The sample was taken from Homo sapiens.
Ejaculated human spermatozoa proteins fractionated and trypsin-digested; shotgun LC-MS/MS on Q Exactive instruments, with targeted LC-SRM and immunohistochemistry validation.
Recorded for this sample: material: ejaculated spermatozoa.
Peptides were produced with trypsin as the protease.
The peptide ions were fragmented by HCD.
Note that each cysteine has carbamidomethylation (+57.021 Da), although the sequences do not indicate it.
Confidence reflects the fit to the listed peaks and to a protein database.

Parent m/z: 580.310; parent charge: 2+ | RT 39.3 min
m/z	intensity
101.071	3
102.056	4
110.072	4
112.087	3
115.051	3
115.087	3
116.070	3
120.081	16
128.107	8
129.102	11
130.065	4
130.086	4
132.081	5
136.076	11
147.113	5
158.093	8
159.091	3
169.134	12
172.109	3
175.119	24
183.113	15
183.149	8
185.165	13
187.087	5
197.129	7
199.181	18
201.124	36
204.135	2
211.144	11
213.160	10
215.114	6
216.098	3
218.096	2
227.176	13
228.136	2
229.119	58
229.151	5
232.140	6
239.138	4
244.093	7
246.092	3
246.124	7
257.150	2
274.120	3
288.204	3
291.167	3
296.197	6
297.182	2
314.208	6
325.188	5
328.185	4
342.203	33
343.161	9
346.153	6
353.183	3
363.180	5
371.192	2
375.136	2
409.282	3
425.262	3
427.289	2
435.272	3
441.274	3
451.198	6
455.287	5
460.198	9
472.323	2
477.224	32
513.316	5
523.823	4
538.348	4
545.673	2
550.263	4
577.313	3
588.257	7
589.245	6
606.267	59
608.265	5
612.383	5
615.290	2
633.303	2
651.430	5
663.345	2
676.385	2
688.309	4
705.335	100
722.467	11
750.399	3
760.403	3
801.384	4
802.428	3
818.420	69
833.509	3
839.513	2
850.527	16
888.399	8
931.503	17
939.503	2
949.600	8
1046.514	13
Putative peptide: LDILVENMGR 50% or LDLLVENMGR 50%
The I/L forms fit the peaks equally well.
Peak assignments (top candidate):
* 175.12 = y(1)
* 232.14 = y(2)
* 363.18 = y(3)
* 477.22 = y(4)
* 606.27 = y(5)
* 705.34 = y(6)
* 818.42 = y(7)
* 931.50 = y(8)
* 229.12 = b(2)
* 342.20 = b(3)
* 455.29 = b(4)
* 158.09 = y(1)-NH3
* 215.11 = y(2)-NH3
* 346.15 = y(3)-NH3
* 460.20 = y(4)-NH3
* 588.26 = y(5)-H2O
* 589.25 = y(5)-NH3
* 688.31 = y(6)-NH3
* 201.12 = a(2)
* 314.21 = a(3)
* 427.29 = a(4)
* 185.17 = internal-LV-CO
* 199.18 = internal-IL-CO
* 213.16 = internal-LV
* 216.10 = internal-EN-CO
* 218.10 = internal-NM-CO
* 227.18 = internal-IL
* 244.09 = internal-EN
* 246.09 = internal-NM
* 343.16 = internal-VEN
* 375.14 = internal-ENM
* 441.27 = internal-DILV
* 102.06 = immonium E
* 112.09 = immonium R-NH3